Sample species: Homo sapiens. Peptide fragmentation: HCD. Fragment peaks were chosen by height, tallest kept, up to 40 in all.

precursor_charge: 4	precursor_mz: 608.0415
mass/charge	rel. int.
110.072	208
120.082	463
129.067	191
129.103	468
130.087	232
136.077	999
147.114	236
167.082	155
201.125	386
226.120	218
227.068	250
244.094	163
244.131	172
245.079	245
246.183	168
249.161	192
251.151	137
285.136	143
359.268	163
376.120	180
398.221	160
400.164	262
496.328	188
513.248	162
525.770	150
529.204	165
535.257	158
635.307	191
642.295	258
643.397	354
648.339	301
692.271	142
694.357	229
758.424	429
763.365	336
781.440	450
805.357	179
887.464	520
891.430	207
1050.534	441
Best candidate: (+43.01)-Q(+0.98)AKYLDQMEDLYEDFHIVK - almost certain
Modified residues: carbamylation on the N-terminus and deamidation on Q1
Calculated mass: 2428.1257 Da
Precursor mass error: +4.6 ppm
Intensity explained: 74%
Bond coverage: 13 of 18
Source protein: ATPase GET3 (GET3, O43681)
Protein's organism: Homo sapiens
Observed mass: 2428.137 Da
Order not fixed by the main ion series: Q1-A2, K3-Y4, M8-L11
Annotation: 110.072 H immonium, 120.082 F immonium, 129.103 y1-H2O, 130.087 y1-NH3, 136.077 Y immonium, 147.114 y1, 227.068 b2-NH3, 244.094 b2, 245.079 int ED, 246.183 y2, 251.151 int HI, 285.136 int FH, 359.268 y3, 376.120 int MED, 398.221 int FHI, 400.164 int DFH, 496.328 y4, 513.248 int DFHI, 525.770 y8 2+, 529.204 int EDFH, 535.257 b4, 643.397 y5, 648.339 b5, 758.424 y6, 763.365 b6, 887.464 y7, 891.430 b7, 1050.534 y8